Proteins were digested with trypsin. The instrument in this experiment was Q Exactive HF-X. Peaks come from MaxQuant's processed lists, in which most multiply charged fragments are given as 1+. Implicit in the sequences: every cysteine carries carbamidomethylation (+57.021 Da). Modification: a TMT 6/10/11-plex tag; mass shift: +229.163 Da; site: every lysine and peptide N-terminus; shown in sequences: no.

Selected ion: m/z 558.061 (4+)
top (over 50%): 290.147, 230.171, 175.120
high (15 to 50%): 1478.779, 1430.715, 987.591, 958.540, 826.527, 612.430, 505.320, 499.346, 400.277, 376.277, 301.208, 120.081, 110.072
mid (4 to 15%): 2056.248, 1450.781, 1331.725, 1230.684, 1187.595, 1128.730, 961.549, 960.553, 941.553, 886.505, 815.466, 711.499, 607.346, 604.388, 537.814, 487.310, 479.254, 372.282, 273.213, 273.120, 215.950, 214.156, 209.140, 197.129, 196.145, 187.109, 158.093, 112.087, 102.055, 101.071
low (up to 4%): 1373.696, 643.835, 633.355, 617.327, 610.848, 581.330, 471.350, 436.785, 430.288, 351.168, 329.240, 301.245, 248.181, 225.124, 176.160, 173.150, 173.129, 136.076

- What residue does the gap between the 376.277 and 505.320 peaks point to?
  The spacing comes out at 129.043. That corresponds to glutamate (E), residue mass 129.043.

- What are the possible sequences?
  VGKEDSSSTEFVEK (0.99)

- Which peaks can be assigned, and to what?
  imm E = 102.055, imm F = 120.081, whole tag = 230.171, a1 = 301.245, b1 = 329.240, y1 = 376.277, b4(2+) = 436.785, y2-H2O = 487.310, y2 = 505.320, b6(2+) = 537.814, b7(2+) = 581.330, y3 = 604.388, b5 = 987.591, b8-H2O = 1230.684, b9-H2O = 1331.725, a10 = 1450.781, b10 = 1478.779

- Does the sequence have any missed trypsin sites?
  Yes; the enzyme missed 1, after K3.